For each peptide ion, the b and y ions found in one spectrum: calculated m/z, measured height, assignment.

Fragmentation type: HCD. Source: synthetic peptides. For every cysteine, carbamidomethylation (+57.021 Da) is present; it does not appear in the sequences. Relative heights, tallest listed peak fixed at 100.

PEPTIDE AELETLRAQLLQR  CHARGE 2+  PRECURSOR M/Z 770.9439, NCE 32
175.119=44 [y1];
201.087=33 [b2];
314.171=11 [b3];
549.841=33 [y9++];
670.904=100 [y11++];
728.441=33 [y6];
1125.626=11 [b10];
1238.710=11 [b11];
1366.769=22 [b12]

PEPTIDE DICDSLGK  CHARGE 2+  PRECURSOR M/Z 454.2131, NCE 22
204.134=4 [y2];
229.118=17 [b2];
340.158=11 [y6++];
389.149=3 [b3];
396.700=4 [y7++];
404.250=3 [y4];
519.277=12 [y5];
679.308=100 [y6]

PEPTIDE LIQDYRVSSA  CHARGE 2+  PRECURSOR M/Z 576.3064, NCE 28
177.087=11 [y2];
227.175=34 [b2];
264.119=3 [y3];
355.234=9 [b3];
463.222=22 [y8++];
470.261=3 [b4];
488.267=3 [b8++];
519.289=5 [y5];
519.764=8 [y9++];
682.352=22 [y6];
789.425=3 [b6];
797.379=36 [y7];
888.494=4 [b7];
925.437=100 [y8];
975.526=5 [b8];
1038.521=7 [y9]

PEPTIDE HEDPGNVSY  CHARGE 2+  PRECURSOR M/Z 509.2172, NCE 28
182.081=57 [y1];
267.109=5 [b2];
268.609=7 [b5++];
269.113=82 [y2];
325.630=14 [b6++];
368.182=4 [y3];
375.164=10 [b7++];
382.136=26 [b3];
418.680=18 [b8++];
479.188=1 [b4];
536.210=12 [b5];
650.253=100 [b6];
749.321=67 [b7];
836.353=21 [b8]

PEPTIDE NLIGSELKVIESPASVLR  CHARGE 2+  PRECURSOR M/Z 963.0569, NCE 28
228.134=25 [b2];
341.218=12 [b3];
642.393=12 [y6];
727.398=12 [b7];
729.425=38 [y7];
792.951=25 [y15++];
849.493=38 [y16++];
858.468=38 [y8];
954.562=100 [b9];
971.552=62 [y9];
1067.646=12 [b10];
1070.620=62 [y10];
1198.715=25 [y11];
1311.799=12 [y12]

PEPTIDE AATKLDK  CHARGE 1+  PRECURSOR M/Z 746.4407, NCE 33
143.081=7 [b2];
147.113=9 [y1];
244.129=26 [b3];
262.140=23 [y2];
372.224=24 [b4];
375.224=39 [y3];
485.308=100 [b5];
503.319=29 [y4];
600.335=60 [b6];
604.366=35 [y5];
675.404=7 [y6]